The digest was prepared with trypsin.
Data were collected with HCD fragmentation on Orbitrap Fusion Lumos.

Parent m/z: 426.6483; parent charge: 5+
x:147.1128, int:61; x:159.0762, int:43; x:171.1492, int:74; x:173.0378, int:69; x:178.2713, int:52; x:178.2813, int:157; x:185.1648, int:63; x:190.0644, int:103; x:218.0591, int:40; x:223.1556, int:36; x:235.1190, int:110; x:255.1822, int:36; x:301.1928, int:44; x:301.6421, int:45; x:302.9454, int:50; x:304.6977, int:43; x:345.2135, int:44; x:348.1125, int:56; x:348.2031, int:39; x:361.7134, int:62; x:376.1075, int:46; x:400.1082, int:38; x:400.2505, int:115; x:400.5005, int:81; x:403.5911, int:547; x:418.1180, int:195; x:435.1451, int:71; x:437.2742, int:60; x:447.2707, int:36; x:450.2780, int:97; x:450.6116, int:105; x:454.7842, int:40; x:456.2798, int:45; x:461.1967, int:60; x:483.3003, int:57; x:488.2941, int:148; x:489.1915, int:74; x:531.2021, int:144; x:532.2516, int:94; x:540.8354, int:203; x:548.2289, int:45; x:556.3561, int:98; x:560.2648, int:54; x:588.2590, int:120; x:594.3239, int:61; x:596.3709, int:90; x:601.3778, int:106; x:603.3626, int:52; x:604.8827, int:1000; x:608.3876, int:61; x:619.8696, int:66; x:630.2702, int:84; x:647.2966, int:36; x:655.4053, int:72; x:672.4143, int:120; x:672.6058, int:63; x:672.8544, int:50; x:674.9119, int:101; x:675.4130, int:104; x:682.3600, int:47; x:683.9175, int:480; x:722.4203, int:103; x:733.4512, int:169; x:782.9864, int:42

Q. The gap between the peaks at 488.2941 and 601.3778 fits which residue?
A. The residue mass of leucine or isoleucine (L/I) is 113.0841, which matches the gap of 113.0837.

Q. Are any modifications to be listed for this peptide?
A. No, there is none to report.

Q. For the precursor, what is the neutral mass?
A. The m/z less the proton mass (1.00728), all multiplied by 5, is 2128.205 Da.

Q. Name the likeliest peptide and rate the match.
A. NCPHIVVGTPGRILALARNK (prob. 99%)

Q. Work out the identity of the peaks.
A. y1 = 147.1128, y4 = 488.2941, y5 = 601.3778, y5^2 = 301.1928, y6 = 672.4143, y10^2 = 556.3561, y11^2 = 604.8827, y11^3 = 403.5911, y12^2 = 655.4053, y12^3 = 437.2742, y13^2 = 683.9175, y13^3 = 456.2798, y14^2 = 733.4512, y15^2 = 782.9864, b2 = 218.0591, y11-17^2 = 596.3709, y13-18^2 = 674.9119, b4-17 = 435.1451, b5-17 = 548.2289, b6-17 = 647.2966, a2 = 190.0644, internal-GT = 159.0762, internal-PH = 235.1190, internal-PHI = 348.2031, internal-PHIV = 447.2707, internal-PHIVVG = 603.3626, internal-PGRILA = 608.3876, y13-18^2 13C = 675.4130

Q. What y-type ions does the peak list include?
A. y1, y4, y5, y6, y10, y11, y12, y13, y14 and y15.

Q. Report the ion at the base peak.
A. The identity of the m/z 604.8827 peak is y11^2: the last 11 residues (PGRILALARNK), charge 2+.

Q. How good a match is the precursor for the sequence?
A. Theoretical m/z = 426.6483, thus error = 0.0 ppm.

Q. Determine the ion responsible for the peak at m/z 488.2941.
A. That's y4 at m/z 488.2941, in other words the last 4 residues (ARNK), charge 1+.